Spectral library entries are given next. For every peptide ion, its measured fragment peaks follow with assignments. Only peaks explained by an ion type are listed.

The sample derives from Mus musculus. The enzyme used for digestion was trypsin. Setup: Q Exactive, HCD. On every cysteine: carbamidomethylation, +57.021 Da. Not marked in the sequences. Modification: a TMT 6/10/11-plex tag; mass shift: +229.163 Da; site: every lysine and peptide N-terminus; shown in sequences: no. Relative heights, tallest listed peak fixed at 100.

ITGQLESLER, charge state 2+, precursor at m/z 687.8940
peak(102.055, 5) imm(E) | peak(112.087, 4) imm(R-17) | peak(158.092, 9) y1-17
peak(175.119, 51) y1 | peak(230.170, 100) tag ion | peak(243.134, 6) int LE
peak(287.135, 9) y2-17 | peak(315.259, 22) a1 | peak(343.254, 25) b1
peak(444.301, 7) b2 | peak(501.324, 6) b3 | peak(504.278, 24) y4
peak(601.388, 7) a4 | peak(629.382, 31) b4 | peak(678.889, 3) parent-18^2
peak(679.388, 4) parent-18^2 13C | peak(742.466, 12) b5 | peak(871.508, 14) b6
peak(931.483, 7) y8 | peak(940.529, 9) b7-18 | peak(958.541, 10) b7
peak(1032.532, 18) y9
Reliability: secure, 99%

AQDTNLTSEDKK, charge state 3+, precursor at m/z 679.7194
peak(230.170, 100) tag ion | peak(273.212, 10) a1 | peak(301.207, 12) b1
peak(367.270, 38) y2^2 | peak(376.275, 34) y1 | peak(429.264, 10) b2
peak(544.294, 31) b3 | peak(747.434, 7) y9^2 | peak(759.383, 13) b5
peak(872.466, 7) b6 | peak(1304.612, 9) b10
Reliability: secure, 99%

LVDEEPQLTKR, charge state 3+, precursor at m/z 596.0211
peak(102.055, 12) imm(E) | peak(112.087, 5) imm(R-17) | peak(175.119, 34) y1
peak(226.119, 21) int PQ | peak(230.170, 100) tag ion | peak(245.077, 5) int DE
peak(315.260, 18) a1 | peak(343.254, 32) b1 | peak(442.323, 17) b2
peak(459.314, 6) int TK | peak(477.801, 7) y6-17^2 | peak(486.314, 76) y6^2
peak(541.830, 5) y7-18^2 | peak(550.835, 9) y7^2 | peak(557.350, 61) b3
peak(606.352, 5) y8-18^2 | peak(615.357, 24) y8^2 | peak(616.398, 7) y3-17
peak(658.398, 8) a4 | peak(686.392, 31) b4 | peak(722.405, 8) y10^2
peak(722.906, 9) y10^2 13C | peak(787.441, 12) a5 | peak(815.430, 34) b5
peak(954.592, 5) y6-17 | peak(971.620, 14) y6
Reliability: secure, 99%

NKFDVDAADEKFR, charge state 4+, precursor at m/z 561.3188
peak(102.056, 7) imm(E) | peak(112.087, 7) imm(R-17) | peak(120.081, 22) imm(F)
peak(158.093, 13) y1-17 | peak(175.119, 44) y1 | peak(230.170, 80) tag ion
peak(340.226, 17) y3^2 | peak(344.214, 11) b1 | peak(351.240, 10) b2^2
peak(395.743, 9) y4-18^2 | peak(404.748, 64) y4^2 | peak(424.774, 7) b3^2
peak(482.287, 100) b4^2 | peak(487.308, 10) int EK | peak(531.822, 7) b5^2
peak(533.299, 54) y7^2 | peak(589.335, 79) b6^2 | peak(624.854, 15) b7^2
peak(640.346, 13) y9^2 | peak(640.847, 13) y9^2 13C | peak(641.028, 6) b11^3
peak(651.361, 7) b8-18^2 | peak(717.885, 17) b9^2
Reliability: secure, 99%

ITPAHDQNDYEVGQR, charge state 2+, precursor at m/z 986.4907
peak(110.072, 15) imm(H) | peak(136.076, 3) imm(Y) | peak(158.092, 3) y1-17
peak(175.119, 19) y1 | peak(186.087, 5) int GQ | peak(230.170, 100) tag ion
peak(253.093, 8) int HD | peak(315.259, 35) a1 | peak(343.254, 47) b1
peak(360.199, 7) y3 | peak(416.307, 7) a2 | peak(421.183, 6) int PAHD
peak(426.291, 3) b2-18 | peak(444.302, 25) b2 | peak(459.267, 21) y4
peak(611.306, 7) b9^2 | peak(612.391, 12) b4 | peak(751.373, 27) y6
peak(864.477, 6) b6 | peak(1091.477, 6) y9-17 | peak(1108.493, 6) y9
peak(1109.499, 6) y9 13C | peak(1528.669, 3) y13
Reliability: secure, 99%

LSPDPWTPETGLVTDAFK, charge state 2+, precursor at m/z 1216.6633
peak(120.081, 4) imm(F) | peak(159.092, 3) imm(W) | peak(213.087, 5) int PD
peak(227.103, 4) int PE | peak(230.170, 87) tag ion | peak(256.145, 5) int PW-28
peak(284.139, 6) int PW | peak(310.140, 3) int PDP | peak(315.259, 25) a1
peak(328.151, 3) int TPE | peak(343.254, 43) b1 | peak(367.179, 4) int PWT-18
peak(376.276, 24) y1 | peak(385.190, 3) int PWT | peak(402.292, 10) a2
peak(412.276, 5) b2-18 | peak(430.287, 39) b2 | peak(498.257, 3) int PETGL
peak(523.345, 11) y2 | peak(594.382, 40) y3 | peak(642.366, 100) b4
peak(709.409, 6) y4 | peak(810.456, 8) y5 | peak(897.502, 4) a6
peak(909.525, 4) y6 | peak(925.495, 4) b6 | peak(1008.535, 4) b7-18
peak(1079.634, 3) y8 | peak(1180.689, 3) y9 | peak(1406.776, 7) y11
peak(1407.778, 9) y11 13C
Reliability: secure, 99%